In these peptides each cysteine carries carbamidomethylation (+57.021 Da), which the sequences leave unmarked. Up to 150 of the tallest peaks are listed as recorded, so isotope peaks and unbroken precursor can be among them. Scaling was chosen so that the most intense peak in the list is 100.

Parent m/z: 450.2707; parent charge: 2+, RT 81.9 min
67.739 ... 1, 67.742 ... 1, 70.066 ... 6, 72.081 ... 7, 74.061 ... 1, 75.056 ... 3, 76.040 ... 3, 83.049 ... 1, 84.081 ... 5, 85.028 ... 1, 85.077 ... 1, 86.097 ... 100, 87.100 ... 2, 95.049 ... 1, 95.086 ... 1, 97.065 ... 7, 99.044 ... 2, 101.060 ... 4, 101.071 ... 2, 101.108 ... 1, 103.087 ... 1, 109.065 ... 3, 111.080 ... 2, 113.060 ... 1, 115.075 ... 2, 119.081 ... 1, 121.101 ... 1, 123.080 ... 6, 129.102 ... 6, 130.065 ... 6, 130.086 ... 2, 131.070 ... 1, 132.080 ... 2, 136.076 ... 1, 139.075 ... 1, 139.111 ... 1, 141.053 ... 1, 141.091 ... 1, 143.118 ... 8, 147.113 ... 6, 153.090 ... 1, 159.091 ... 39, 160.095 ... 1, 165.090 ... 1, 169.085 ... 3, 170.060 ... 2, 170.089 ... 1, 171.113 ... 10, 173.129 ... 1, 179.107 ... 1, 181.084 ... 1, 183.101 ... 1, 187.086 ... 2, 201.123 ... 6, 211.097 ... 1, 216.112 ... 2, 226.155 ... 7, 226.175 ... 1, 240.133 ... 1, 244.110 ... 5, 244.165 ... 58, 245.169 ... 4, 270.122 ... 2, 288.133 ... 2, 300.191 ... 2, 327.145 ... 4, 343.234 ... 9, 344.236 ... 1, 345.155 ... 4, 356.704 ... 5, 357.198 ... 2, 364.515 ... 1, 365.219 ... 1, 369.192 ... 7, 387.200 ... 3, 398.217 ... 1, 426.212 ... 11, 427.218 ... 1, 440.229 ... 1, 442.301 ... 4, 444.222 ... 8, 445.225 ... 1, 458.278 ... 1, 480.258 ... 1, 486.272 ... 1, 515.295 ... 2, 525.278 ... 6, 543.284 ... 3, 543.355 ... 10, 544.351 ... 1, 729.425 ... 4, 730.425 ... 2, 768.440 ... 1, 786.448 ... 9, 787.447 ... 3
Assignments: {"147.113": "y1", "244.165": "y2", "343.234": "y3", "442.301": "y4", "543.355": "y5", "729.425": "y6", "365.219": "y6²⁺", "786.448": "y7", "171.113": "b2", "357.198": "b3", "129.102": "y1-H2O", "130.086": "y1-NH3", "226.155": "y2-H2O", "356.704": "y6-NH3²⁺", "768.440": "y7-H2O", "440.229": "b4-H2O", "143.118": "a2", "173.129": "int(TV-CO)", "201.123": "int(TV)", "216.112": "int(GW-CO)", "244.110": "int(GW)", "270.122": "int(WT-H2O)", "288.133": "int(WT)", "300.191": "int(TVV)", "327.145": "int(GWT-H2O)", "345.155": "int(GWT)", "369.192": "int(WTV-H2O)", "387.200": "int(WTV)", "444.222": "int(GWTV)", "486.272": "int(WTVV)", "70.066": "P immonium", "72.081": "V immonium", "74.061": "T immonium", "84.081": "K-NH3 immonium", "86.097": "L/I immonium", "101.108": "K immonium", "159.091": "W immonium", "87.100": "L/I immonium M+1", "160.095": "W immonium M+1", "245.169": "y2 M+1", "344.236": "y3 M+1", "445.225": "int(GWTV) M+1", "730.425": "y6 M+1", "787.447": "y7 M+1"}
What it could be:
#1 LGWTVVPK: 99%
Modifications: none
Mass error: -0.9 ppm
Matched intensity: 79%
Protein match: Aminotransferase class I/classII large domain-containing protein (CHLRE_17g734200v5, A8IW39)
Position in protein: 291-298
Neutral mass: 898.527 Da
Stretches of unproven order: none

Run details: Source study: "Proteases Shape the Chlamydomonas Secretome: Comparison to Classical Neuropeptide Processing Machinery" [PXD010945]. Sample species: Chlamydomonas reinhardtii. Soluble mating secretome separated by SDS-PAGE, gel slices in-gel digested with trypsin; nanoUPLC C18 reversed-phase, 3-35% acetonitrile gradient, Orbitrap Fusion DDA; Mascot search. Sample conditions: material: soluble secretome of mating gametes; extract: SDS-PAGE gel slice, tryptic digest. Cleavage enzyme: trypsin. Instrument = Orbitrap Fusion.